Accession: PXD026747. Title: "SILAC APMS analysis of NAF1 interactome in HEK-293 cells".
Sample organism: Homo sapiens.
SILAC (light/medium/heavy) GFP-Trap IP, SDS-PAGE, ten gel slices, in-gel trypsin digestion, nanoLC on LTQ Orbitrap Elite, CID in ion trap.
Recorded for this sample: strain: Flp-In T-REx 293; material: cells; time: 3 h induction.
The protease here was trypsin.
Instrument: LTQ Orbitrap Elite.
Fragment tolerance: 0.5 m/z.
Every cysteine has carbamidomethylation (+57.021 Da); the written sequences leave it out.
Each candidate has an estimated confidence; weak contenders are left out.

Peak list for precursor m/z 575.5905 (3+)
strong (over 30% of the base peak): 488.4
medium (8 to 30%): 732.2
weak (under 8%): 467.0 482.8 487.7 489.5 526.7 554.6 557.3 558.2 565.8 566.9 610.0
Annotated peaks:
- 488.4: y13(3+)
- 526.7: y14(3+)
- 557.3: y5
- 610.0: y11(2+)
- 732.2: y13(2+)
Candidates, best first:
1. FDPM[Oxidation]GQQTCSAHPAR[Label:13C(6)] [0.45]
Neutral mass: 1723.750 Da